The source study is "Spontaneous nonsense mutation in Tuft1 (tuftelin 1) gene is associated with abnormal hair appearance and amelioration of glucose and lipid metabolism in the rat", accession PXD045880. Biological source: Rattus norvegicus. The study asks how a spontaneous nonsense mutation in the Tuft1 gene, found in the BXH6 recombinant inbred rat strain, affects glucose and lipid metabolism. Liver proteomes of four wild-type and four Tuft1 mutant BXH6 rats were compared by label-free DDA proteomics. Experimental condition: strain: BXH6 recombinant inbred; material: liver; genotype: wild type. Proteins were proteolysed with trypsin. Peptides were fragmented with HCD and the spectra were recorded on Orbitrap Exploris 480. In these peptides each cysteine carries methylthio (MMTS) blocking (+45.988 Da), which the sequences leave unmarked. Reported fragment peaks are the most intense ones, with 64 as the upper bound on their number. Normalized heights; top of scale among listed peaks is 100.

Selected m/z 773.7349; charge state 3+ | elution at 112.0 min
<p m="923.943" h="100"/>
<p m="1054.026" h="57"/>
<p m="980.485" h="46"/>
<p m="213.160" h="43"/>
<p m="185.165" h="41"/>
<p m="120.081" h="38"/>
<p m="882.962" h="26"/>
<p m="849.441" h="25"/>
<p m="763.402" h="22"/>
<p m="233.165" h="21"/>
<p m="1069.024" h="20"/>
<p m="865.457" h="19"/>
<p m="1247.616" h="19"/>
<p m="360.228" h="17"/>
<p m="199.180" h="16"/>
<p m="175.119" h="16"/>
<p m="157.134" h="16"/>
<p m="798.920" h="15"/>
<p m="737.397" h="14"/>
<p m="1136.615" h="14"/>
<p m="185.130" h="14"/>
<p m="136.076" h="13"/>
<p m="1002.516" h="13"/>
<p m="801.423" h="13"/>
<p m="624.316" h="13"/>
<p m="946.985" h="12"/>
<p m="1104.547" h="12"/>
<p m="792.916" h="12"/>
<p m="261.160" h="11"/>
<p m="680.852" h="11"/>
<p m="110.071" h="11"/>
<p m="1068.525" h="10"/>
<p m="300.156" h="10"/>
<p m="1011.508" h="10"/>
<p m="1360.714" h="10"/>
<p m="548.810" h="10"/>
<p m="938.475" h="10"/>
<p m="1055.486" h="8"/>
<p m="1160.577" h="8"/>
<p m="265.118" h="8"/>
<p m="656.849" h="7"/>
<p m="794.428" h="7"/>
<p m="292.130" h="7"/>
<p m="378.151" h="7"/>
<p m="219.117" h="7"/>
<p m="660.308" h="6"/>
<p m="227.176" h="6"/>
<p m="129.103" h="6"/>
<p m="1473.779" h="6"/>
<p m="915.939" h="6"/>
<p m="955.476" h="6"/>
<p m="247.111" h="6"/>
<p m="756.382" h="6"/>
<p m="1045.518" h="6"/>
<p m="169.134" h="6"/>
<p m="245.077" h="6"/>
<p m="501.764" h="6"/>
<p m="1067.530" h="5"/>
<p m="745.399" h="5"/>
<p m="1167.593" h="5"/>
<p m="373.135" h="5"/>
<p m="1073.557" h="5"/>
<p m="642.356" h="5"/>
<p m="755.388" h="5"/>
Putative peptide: VLFICTANVTDTIPEPLRDR
Certainty: probable
Not ruled out: none
Mods: only the fixed ones
Molecular formula: C101H167N27O31S2
Error: +2.8 ppm
Matched intensity: 52%
Backbone bonds with an ion: 9 of 19
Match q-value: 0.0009
Precursor neutral mass: 2318.183 Da
Stretches of unproven order: V1-L2, N8-V9, T10-D11, T12-D19
Labelled peaks:
ion	m/z
y1	175.119
y9 2+	548.810
y11 2+	656.849
y13 2+	763.402
y14 2+	798.920
y15 2+	849.441
y16 2+	923.943
y17 2+	980.485
y18 2+	1054.026
b2	213.160
b3	360.228
y7-NH3	865.457
a2	185.165
internal LF-CO	233.165
internal LF	261.160
imm. F	120.081